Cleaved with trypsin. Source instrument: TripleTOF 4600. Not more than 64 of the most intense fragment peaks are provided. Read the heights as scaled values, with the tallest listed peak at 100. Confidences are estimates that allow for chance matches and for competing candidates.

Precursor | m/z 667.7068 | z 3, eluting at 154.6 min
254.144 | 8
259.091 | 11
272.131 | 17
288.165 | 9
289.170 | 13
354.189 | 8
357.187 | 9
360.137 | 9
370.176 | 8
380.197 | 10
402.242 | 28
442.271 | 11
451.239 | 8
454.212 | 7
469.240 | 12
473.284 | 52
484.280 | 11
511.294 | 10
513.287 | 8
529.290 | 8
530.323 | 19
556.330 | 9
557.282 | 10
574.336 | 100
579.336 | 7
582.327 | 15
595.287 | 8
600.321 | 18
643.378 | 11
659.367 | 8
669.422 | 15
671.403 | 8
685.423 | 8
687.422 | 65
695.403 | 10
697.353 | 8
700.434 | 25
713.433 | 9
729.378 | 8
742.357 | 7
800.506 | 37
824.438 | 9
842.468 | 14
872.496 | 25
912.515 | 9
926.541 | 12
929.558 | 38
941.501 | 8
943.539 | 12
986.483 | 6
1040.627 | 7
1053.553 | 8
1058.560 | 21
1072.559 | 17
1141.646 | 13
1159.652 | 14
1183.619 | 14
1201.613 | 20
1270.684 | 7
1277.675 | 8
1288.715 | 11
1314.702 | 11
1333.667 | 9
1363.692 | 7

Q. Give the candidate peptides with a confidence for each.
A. IASGLSALETEELLTALNR
Estimated confidence: near certain, 99%

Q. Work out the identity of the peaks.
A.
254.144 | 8 ?
259.091 | 11 ?
272.131 | 17 y_2-NH3
288.165 | 9 ?
289.170 | 13 y_2
354.189 | 8 ?
357.187 | 9 ?
360.137 | 9 ?
370.176 | 8 ?
380.197 | 10 ?
402.242 | 28 y_3
442.271 | 11 b_5
451.239 | 8 ?
454.212 | 7 ?
469.240 | 12 ?
473.284 | 52 y_4
484.280 | 11 ?
511.294 | 10 b_6-H2O
513.287 | 8 ?
529.290 | 8 b_6
530.323 | 19 ?
556.330 | 9 y_5-H2O
557.282 | 10 ?
574.336 | 100 y_5
579.336 | 7 ?
582.327 | 15 b_7-H2O
595.287 | 8 ?
600.321 | 18 ?
643.378 | 11 ?
659.367 | 8 ?
669.422 | 15 y_6-H2O
671.403 | 8 ?
685.423 | 8 ?
687.422 | 65 y_6
695.403 | 10 b_8-H2O
697.353 | 8 ?
700.434 | 25 ?
713.433 | 9 b_8
729.378 | 8 ?
742.357 | 7 ?
800.506 | 37 y_7
824.438 | 9 b_9-H2O
842.468 | 14 b_9
872.496 | 25 ?
912.515 | 9 y_8-NH3
926.541 | 12 ?
929.558 | 38 y_8
941.501 | 8 ?
943.539 | 12 ?
986.483 | 6 ?
1040.627 | 7 ?
1053.553 | 8 ?
1058.560 | 21 ?
1072.559 | 17 b_11
1141.646 | 13 y_10-H2O
1159.652 | 14 y_10
1183.619 | 14 ?
1201.613 | 20 b_12
1270.684 | 7 y_11-H2O
1277.675 | 8 ?
1288.715 | 11 ?
1314.702 | 11 b_13
1333.667 | 9 ?
1363.692 | 7 ?

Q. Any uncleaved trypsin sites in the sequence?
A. Zero missed sites.